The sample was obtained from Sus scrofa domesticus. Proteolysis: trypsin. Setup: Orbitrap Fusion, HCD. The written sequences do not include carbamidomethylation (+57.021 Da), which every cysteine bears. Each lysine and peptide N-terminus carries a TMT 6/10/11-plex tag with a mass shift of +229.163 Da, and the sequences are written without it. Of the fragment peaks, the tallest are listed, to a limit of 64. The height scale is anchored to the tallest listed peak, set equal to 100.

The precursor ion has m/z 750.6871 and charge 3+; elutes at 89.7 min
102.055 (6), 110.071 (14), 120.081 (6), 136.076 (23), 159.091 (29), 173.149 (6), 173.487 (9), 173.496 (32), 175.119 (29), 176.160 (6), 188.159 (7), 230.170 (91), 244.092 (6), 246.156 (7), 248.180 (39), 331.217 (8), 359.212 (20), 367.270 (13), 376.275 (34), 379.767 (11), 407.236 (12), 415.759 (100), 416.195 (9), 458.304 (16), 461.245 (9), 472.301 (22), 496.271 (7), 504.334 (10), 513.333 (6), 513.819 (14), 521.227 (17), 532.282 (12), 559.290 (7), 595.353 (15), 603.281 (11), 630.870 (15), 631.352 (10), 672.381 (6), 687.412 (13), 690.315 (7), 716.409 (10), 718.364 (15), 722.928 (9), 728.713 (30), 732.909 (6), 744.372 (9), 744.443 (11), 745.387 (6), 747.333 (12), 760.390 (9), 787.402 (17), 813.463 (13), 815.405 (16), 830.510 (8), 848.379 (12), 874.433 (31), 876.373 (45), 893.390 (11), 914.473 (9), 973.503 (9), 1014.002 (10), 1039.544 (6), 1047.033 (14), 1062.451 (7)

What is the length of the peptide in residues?
18 residues.

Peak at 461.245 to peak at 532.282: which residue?
The gap comes to 71.037. The residue that fits is alanine (A), residue mass 71.037.

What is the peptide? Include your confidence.
EEDSGEWNTVNEVATANR (prob. 0.99)

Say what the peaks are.
102.055 Imm-E; 159.091 Imm-W; 175.119 y1; 230.170 cleaved tag; 331.217 a1; 359.212 b1; 461.245 y4; 532.282 y5; 603.281 b3; 631.352 y6; 690.315 b4; 747.333 b5; 760.390 y7; 848.379 a6; 874.433 y8; 876.373 b6; 973.503 y9; 1062.451 b7

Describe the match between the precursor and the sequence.
The error is -0.2 ppm, given a calculated m/z of 750.6873.

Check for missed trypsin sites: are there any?
Zero missed sites.

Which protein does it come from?
Myomesin 2 (MYOM2, A0A8D1E6J6), residues 875 to 892 (other genes whose proteins hold it: 1).

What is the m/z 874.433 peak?
m/z 874.433 is assigned as y8, that is, the last 8 residues (NEVATANR), charge 1+.